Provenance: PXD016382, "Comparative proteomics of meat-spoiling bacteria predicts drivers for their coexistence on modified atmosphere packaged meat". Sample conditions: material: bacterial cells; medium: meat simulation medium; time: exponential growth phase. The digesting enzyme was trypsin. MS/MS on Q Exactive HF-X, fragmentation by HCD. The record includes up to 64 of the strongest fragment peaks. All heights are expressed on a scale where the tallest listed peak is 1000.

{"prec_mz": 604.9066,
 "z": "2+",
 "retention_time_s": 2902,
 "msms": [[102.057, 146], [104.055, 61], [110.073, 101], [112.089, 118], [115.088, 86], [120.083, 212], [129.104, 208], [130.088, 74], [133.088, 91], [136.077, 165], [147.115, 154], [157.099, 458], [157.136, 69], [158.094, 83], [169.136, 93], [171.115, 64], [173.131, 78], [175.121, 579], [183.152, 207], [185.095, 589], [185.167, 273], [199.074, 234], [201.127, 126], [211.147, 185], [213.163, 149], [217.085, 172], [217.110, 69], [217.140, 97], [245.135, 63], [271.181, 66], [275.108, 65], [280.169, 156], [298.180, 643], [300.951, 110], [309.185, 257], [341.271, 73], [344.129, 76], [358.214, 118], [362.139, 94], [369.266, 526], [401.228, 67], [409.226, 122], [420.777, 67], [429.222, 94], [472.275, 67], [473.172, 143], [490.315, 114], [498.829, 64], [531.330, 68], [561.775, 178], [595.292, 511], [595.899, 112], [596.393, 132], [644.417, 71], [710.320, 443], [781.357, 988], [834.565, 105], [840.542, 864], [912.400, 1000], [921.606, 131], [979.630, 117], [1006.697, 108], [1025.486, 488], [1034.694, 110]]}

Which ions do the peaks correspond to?
| m/z | ion |
|---|---|
| 175.121 | y1+ |
| 531.330 | y5+ |
| 644.417 | y6+ |
| 840.542 | y8+ |
| 420.777 | y8++ |
| 498.829 | y9++ |
| 213.163 | b2+ |
| 369.266 | b3+ |
| 834.565 | b8+ |
| 921.606 | b9+ |
| 1034.694 | b10+ |
| 158.094 | y1-NH3+ |
| 271.181 | y2-NH3+ |
| 358.214 | y3-NH3+ |
| 979.630 | y9-NH3+ |
| 490.315 | y9-NH3++ |
| 185.167 | a2+ |
| 341.271 | a3+ |
| 1006.697 | a10+ |
| 595.899 | precursor-H2O++ |
| 596.393 | precursor-NH3++ |
| 112.089 | R-NH3 immonium |

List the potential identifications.
IVRPVLGVSLR
ID confidence: firm